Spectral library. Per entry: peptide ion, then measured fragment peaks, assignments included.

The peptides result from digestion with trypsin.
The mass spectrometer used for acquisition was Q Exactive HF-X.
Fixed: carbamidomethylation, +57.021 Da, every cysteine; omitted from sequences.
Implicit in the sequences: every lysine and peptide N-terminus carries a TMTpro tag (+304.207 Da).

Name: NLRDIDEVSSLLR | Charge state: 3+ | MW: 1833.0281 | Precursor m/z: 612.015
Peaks
1862.426 ... 3; 1834.037 ... 100 = precursor; 1700.897 ... 6; 1677.917 ... 37; 1672.900 ... 65;
1655.878 ... 8; 1490.761 ... 3; 1467.871 ... 3; 1460.564 ... 3; 1432.778 ... 2;
1415.747 ... 10 = b_10-H2O; 1302.688 ... 3 = y_11; 1231.887 ... 3; 1146.598 ... 5 = y_10; 1031.573 ... 3 = b_6;
918.489 ... 7 = y_8; 870.448 ... 8; 830.950 ... 2; 803.462 ... 21 = b_4; 786.444 ... 6 = b_4-NH3;
774.419 ... 3; 773.929 ... 3 = b_11 2+; 717.383 ... 7 = b_10 2+; 701.730 ... 3; 674.418 ... 6 = y_6;
674.367 ... 3; 630.352 ... 3 = b_8 2+; 606.015 ... 3 = precursor-H2O 3+; 604.913 ... 3; 580.815 ... 4 = b_7 2+;
575.352 ... 5 = y_5; 527.044 ... 3; 516.294 ... 11 = b_6 2+; 507.460 ... 3; 488.321 ... 3 = y_4;
420.994 ... 3; 419.258 ... 3 = b_1; 417.657 ... 3; 405.584 ... 2; 402.239 ... 5 = b_4 2+;
357.067 ... 18; 355.069 ... 21; 350.338 ... 2; 344.725 ... 3 = b_3 2+; 301.913 ... 5;
301.060 ... 4; 299.062 ... 8; 293.591 ... 2; 285.010 ... 6; 277.119 ... 2;
273.472 ... 2; 271.177 ... 3 = y_2-NH3; 239.095 ... 5; 236.228 ... 2; 221.084 ... 3;
218.104 ... 2; 203.030 ... 2; 201.124 ... 2; 175.119 ... 15 = y_1; 171.526 ... 2;
158.093 ... 2 = y_1-NH3; 149.045 ... 3; 148.123 ... 2; 136.076 ... 3
$$$$
Confidence in the match: 0.99

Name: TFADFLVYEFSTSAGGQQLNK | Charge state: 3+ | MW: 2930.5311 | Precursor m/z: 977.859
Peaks
2562.178 ... 4; 2145.243 ... 13; 2031.162 ... 31; 1476.414 ... 9; 1390.724 ... 26 = b_9;
1307.721 ... 5 = y_10; 1261.680 ... 26 = b_8; 1252.713 ... 4; 1206.678 ... 7 = y_9; 1119.646 ... 11 = y_8;
1098.617 ... 100 = b_7; 1048.606 ... 24 = y_7; 1043.930 ... 4; 1040.592 ... 4; 1031.581 ... 5 = y_7-NH3;
1008.071 ... 4; 999.548 ... 98 = b_6; 991.586 ... 9 = y_6; 971.441 ... 3; 947.584 ... 4;
934.566 ... 3 = y_5; 929.052 ... 6; 926.504 ... 4; 888.547 ... 10; 886.464 ... 62 = b_5;
828.765 ... 6; 806.507 ... 12 = y_4; 789.479 ... 14 = y_4-NH3; 782.489 ... 4; 739.396 ... 23 = b_4;
732.707 ... 4; 717.951 ... 5; 702.448 ... 9; 689.428 ... 5; 678.449 ... 21 = y_3;
654.160 ... 6; 649.407 ... 5; 642.147 ... 5; 610.382 ... 4; 608.378 ... 4;
593.619 ... 4; 589.365 ... 9; 587.117 ... 4; 580.362 ... 5; 579.113 ... 5;
565.364 ... 31 = y_2; 559.100 ... 5; 490.294 ... 5; 472.326 ... 5; 451.320 ... 28 = y_1;
440.284 ... 3; 406.262 ... 4 = b_1; 388.288 ... 6; 386.238 ... 4; 323.226 ... 3;
305.215 ... 15 = cleaved tag; 301.911 ... 15; 293.113 ... 16 = int(YE); 259.092 ... 4; 240.098 ... 4;
233.180 ... 5; 175.119 ... 3; 136.076 ... 8 = imm. Y; 120.081 ... 12 = imm. F
$$$$
Confidence in the match: 0.90

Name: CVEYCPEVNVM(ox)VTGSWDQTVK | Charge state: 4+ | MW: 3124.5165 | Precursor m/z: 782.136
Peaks
2867.035 ... 3; 2834.570 ... 3; 2288.036 ... 3; 1895.421 ... 2; 1554.726 ... 16 = b_10;
1341.617 ... 4 = b_8; 1325.698 ... 3 = y_9; 1242.547 ... 15 = b_7; 1224.652 ... 5 = y_8; 1062.592 ... 3 = y_6-H2O;
1039.857 ... 3; 1016.450 ... 81 = b_5; 988.456 ... 14 = a_5; 925.439 ... 11; 894.523 ... 8 = y_5;
876.511 ... 4 = y_5-H2O; 856.420 ... 62 = b_4; 855.417 ... 3; 828.422 ... 4 = a_4; 779.495 ... 6 = y_4;
769.892 ... 3; 762.468 ... 4 = y_4-NH3; 693.356 ... 86 = b_3; 686.319 ... 3 = int(PEVNVM(ox)); 665.358 ... 5 = a_3;
651.437 ... 29 = y_3; 622.320 ... 4; 583.530 ... 3; 564.314 ... 17 = b_2; 550.389 ... 57 = y_2;
549.386 ... 3; 539.283 ... 5 = int(PEVNV); 536.318 ... 3 = a_2; 465.245 ... 20 = b_1; 463.229 ... 3;
460.222 ... 4 = int(VNVM(ox)); 451.320 ... 100 = y_1; 450.317 ... 4; 440.215 ... 12 = int(PEVN); 437.250 ... 3 = a_1;
428.713 ... 3; 423.186 ... 3; 388.288 ... 3; 387.133 ... 5 = int(CPE); 361.154 ... 9 = int(NVM(ox));
348.159 ... 4 = int(M(ox)VT); 347.182 ... 7; 326.171 ... 6 = int(PEV); 321.473 ... 3; 305.214 ... 5 = cleaved tag;
302.114 ... 3 = int(WD); 301.903 ... 8; 285.087 ... 3; 274.119 ... 4 = int(SW); 247.111 ... 9 = int(VM(ox));
227.103 ... 24 = int(PE); 219.116 ... 5 = int(VM(ox)-CO); 214.118 ... 6 = int(VN); 199.108 ... 9 = int(PE-CO); 181.097 ... 8;
173.129 ... 4; 159.092 ... 15 = imm. W; 159.076 ... 2 = int(TG); 136.076 ... 24 = imm. Y
$$$$
Confidence in the match: 0.99